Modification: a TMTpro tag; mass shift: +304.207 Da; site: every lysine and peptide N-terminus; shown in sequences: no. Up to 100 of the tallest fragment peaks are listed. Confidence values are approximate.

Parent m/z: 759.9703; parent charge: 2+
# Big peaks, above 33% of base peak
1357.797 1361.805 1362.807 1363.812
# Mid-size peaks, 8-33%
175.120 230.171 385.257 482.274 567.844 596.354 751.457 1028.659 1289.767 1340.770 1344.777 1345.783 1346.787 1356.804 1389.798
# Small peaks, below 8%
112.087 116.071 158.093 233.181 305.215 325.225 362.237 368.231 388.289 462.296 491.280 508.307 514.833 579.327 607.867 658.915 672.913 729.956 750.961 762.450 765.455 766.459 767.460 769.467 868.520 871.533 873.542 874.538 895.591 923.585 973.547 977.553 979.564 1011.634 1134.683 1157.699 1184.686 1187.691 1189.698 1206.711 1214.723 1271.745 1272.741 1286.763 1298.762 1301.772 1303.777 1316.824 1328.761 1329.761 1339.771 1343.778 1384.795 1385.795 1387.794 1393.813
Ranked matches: {"GEKPNPLR": "high, 99%"}
PTMs: only the fixed ones; Theoretical neutral mass: 1517.9175 Da; Protein: Platelet-activating factor acetylhydrolase IB subunit alpha2 (Pafah1b2, Q61206); Residues: 143-150; Species: Mus musculus; Observed mass: 1517.926 Da; Residues the ladder does not order: P4-N5, P6-L7
Peak assignments: 112.09 -> imm R-17 | 158.09 -> y1-17 | 175.12 -> y1 | 305.22 -> whole tag | 362.24 -> b1 | 368.23 -> y3-17 | 385.26 -> y3 | 482.27 -> y4-17 | 491.28 -> b2 | 514.83 -> y6^2 | 567.84 -> b5^2 | 579.33 -> y5-17 | 596.35 -> y5 | 672.91 -> b7^2 | 750.96 -> precursor-18^2 | 751.46 -> precursor-17^2 | 895.59 -> a3 | 923.59 -> b3 | 1011.63 -> y6-17 | 1028.66 -> y6 | 1134.68 -> b5 | 1157.70 -> y7

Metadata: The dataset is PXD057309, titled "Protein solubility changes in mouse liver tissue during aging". Biological source: Mus musculus. Sample details: run type: fraction series; material: liver; fraction: 48. The sample was digested using trypsin. Acquisition: HCD on Orbitrap Exploris 480.